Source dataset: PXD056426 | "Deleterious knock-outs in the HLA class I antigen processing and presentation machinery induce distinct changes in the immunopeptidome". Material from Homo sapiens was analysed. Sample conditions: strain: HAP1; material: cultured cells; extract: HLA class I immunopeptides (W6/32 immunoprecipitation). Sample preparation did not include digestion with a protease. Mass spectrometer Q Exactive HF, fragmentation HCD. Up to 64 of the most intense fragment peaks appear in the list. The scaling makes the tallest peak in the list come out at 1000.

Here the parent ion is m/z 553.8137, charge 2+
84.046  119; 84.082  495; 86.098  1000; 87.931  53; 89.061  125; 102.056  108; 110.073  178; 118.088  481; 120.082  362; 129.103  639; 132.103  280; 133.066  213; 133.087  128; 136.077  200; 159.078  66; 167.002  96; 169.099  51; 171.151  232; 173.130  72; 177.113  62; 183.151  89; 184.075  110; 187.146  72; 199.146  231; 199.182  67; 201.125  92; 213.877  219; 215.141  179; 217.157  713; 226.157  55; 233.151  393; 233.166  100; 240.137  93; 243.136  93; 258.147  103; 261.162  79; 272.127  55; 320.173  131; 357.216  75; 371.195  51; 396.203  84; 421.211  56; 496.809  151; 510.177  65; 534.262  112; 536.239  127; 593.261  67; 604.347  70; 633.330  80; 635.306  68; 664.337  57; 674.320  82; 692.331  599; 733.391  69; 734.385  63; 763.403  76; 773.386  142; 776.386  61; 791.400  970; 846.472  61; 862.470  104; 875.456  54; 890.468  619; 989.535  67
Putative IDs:
1) KEYDGVVVVV (almost certain, 99%)
Modifications: none
Monoisotopic mass: 1105.6019 Da
Mass error: +9.9 ppm
Protein: NADH-ubiquinone oxidoreductase chain 6 (MT-ND6, P03923)
Position in protein: 107-116
Organism: Homo sapiens
Precursor neutral mass: 1105.613 Da
Fragment matches:
ion	m/z
immonium E-H2O	84.046
immonium K-NH3	84.082
immonium E	102.056
y1	118.088
immonium Y	136.077
y2-H2O	199.146
y2	217.157
b2-H2O	240.137
b2	258.147
internal DGV	272.127
internal DGVV	371.195
b7++	396.203
b3	421.211
b4	536.239
b5	593.261
a6	664.337
b6-H2O	674.320
b6	692.331
a7	763.403
b7-H2O	773.386
b7	791.400
a8	862.470
b8	890.468
b9	989.535